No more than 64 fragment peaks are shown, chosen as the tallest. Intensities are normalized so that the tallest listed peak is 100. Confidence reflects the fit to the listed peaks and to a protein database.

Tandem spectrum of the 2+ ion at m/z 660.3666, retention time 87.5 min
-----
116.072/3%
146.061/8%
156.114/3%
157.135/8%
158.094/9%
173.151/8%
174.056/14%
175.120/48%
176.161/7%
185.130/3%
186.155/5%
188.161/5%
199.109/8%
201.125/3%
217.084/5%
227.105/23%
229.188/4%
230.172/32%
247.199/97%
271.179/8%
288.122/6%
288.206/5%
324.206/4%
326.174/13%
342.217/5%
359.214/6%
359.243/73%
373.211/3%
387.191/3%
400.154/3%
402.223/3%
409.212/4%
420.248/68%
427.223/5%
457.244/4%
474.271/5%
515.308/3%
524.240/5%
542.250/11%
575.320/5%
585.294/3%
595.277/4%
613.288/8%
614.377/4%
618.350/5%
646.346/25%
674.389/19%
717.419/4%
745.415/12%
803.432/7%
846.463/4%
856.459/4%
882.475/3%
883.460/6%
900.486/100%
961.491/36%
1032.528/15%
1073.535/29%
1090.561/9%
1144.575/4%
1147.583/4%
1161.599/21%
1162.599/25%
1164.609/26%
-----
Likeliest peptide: [TMT6plex]-W[Trp->Kynurenin]PEVTDAIR (prob. 90%)
Elemental formula: C56[13C]4H95N14[15N]O18
Monoisotopic mass: 1318.7084 Da
Share of listed intensity explained: 65%
Backbone bonds with an ion: 8 of 8
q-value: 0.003
From protein: Sulfite reductase, dissimilatory-type beta subunit (Dhaf_0253, B8G0Q2)
Residues: 285-293
Species: Desulfitobacterium hafniense
Measured neutral mass: 1318.719 Da
Assignments: y8 (900.486), y3 (359.243), b1 (420.248), y1 (175.120), b6 (961.491), intact tag (230.172), b3 (646.346), PE internal (227.105), y6 (674.389), b7 (1032.528), PEV internal (326.174), b4 (745.415), PEVTD internal (542.250), y1-NH3 (158.094), PEVTDA internal (613.288), y2-NH3 (271.179), AI-CO internal (157.135), PE-CO internal (199.109), y7 (803.432), TDA internal (288.122), y8-NH3 (883.460), y5 (575.320), y4 (474.271), y3-NH3 (342.217), y2 (288.206), TD internal (217.084), PEVT internal (427.223), a3 (618.350), b5 (846.463), a4 (717.419), y4-NH3 (457.244), AI internal (185.130), VTDA internal (387.191), y7++ (402.223), y8-H2O (882.475), VT internal (201.125)

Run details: Material from Desulfitobacterium hafniense DCB-2 was analysed. Sample conditions: strain: DCB-2; material: cells; extract: OFF-Gel peptide fraction; fraction: 01. Digestion: trypsin. Acquired on Orbitrap Fusion Lumos with HCD.